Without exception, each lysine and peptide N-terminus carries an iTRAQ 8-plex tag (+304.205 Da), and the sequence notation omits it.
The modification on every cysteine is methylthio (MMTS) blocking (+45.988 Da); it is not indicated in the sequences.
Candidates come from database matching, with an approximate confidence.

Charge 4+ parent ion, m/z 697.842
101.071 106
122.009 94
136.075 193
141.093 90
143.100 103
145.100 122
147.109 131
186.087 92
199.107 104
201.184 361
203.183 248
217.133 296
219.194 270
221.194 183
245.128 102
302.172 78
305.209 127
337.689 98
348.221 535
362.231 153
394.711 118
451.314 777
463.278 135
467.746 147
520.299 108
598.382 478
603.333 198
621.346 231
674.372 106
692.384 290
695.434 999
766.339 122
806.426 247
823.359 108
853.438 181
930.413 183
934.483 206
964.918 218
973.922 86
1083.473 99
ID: GTGTANQCPTIDGGVDSFPFK with a sodium ion in place of a proton (+21.982 Da) (unlocalised) (90%)
Neutral mass: 2787.339 Da
Peak labels: 101.07: Q immonium, 186.09: internal AN, 199.11: internal PT, 217.13: internal FP-28, 245.13: internal FP, 305.21: intact tag, 348.22: y3(2+), 362.23: b1, 451.31: y1, 463.28: b2, 520.30: b3, 598.38: y2, 603.33: b4-18, 621.35: b4, 674.37: b5-18, 692.38: b5, 695.43: y3, 806.43: b6, 853.44: y13(2+), 934.48: b7, 1083.47: b8

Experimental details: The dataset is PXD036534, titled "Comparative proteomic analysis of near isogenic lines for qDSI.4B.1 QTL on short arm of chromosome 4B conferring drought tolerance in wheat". Sampled organism(s): Triticum aestivum. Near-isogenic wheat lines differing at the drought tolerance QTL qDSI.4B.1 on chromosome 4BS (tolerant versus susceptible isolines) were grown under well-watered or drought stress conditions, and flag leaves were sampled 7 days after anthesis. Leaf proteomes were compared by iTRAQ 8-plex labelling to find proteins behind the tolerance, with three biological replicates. The sample: strain: near-isogenic line pair qDSI.4B.1-8; material: flag leaf; time: 7 days after anthesis; fraction: 8. The digesting enzyme was trypsin. MS instrument: Q Exactive HF.